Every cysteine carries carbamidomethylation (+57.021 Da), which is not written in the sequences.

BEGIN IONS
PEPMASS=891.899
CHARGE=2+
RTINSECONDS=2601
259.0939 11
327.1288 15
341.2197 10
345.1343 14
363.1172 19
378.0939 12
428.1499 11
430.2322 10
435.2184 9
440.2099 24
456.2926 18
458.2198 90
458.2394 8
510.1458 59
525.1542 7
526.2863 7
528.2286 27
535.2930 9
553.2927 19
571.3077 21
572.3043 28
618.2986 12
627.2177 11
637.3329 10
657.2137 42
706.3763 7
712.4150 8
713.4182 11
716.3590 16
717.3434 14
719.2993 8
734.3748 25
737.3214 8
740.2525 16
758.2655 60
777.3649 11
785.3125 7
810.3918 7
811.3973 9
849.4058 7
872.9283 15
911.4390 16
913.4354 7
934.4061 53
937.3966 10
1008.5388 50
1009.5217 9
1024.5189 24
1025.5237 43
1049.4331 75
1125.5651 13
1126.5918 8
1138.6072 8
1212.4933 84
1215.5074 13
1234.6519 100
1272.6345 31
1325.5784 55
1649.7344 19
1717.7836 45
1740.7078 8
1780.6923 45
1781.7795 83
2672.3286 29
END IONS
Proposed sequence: ETNLLYDPDESASSNK - 90%
Calculated mass: 1781.7956 Da; Bonds covered: 6 of 15; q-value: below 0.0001; Protein match: Glutamyl aminopeptidase (ENPEP, Q32LQ0); Residues whose order the peaks leave open: E1-N3, P8-A12, S13-K16
Annotated peaks: 435.2184 y4 | 934.4061 y9 | 1049.4331 y10 | 1212.4933 y11 | 1325.5784 y12 | 345.1343 b3 | 458.2198 b4 | 571.3077 b5 | 734.3748 b6 | 849.4058 b7 | 327.1288 b3-H2O | 440.2099 b4-H2O | 553.2927 b5-H2O | 716.3590 b6-H2O | 717.3434 b6-NH3 | 706.3763 a6

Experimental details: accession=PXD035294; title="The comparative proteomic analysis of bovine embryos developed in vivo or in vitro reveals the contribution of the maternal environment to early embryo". Species of origin: Bos taurus. The protease used was trypsin. Acquisition instrument: timsTOF.